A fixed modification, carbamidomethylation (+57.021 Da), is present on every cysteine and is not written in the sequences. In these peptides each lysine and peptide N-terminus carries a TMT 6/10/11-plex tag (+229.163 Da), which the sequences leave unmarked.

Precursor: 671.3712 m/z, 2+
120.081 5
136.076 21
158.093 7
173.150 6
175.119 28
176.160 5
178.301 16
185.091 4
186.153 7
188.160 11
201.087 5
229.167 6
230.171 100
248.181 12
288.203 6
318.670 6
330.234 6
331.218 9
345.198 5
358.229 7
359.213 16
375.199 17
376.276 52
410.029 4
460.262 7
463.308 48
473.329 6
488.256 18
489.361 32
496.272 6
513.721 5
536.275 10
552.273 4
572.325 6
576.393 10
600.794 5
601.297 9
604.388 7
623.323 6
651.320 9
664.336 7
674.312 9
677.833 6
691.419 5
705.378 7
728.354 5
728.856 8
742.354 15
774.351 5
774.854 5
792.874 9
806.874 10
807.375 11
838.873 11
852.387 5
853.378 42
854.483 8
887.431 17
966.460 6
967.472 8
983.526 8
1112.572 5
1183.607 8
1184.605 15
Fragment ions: 136.076 is Y immonium, 230.171 is tag ion, 331.218 is a1, 359.213 is b1, 376.276 is y1, 460.262 is a2, 488.256 is b2, 489.361 is y2, 604.388 is y3, 623.323 is a3, 651.320 is b3, 691.419 is y4, 853.378 is b5, 854.483 is y5, 966.460 is b6, 983.526 is y6
Proposed sequence: EEYSDLK
ID confidence: 0.99
PTMs: only the fixed ones
Monoisotopic mass: 1340.7229 Da
Precursor error: +3.7 ppm
Explained intensity: 44%
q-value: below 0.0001
Protein: Attractin (Atrn, Q9WU60)
Position in protein: 331-337
Observed mass: 1340.728 Da
Residues the ladder does not order: none

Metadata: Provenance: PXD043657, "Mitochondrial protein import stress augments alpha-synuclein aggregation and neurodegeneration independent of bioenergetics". The biological source of the sample is Mus musculus. Experimental condition: material: spinal cord, Triton X-100 insoluble fraction; extract: 0.5% Triton X-100 insoluble fraction. Proteins were digested with trypsin. Spectra from Orbitrap Fusion Lumos.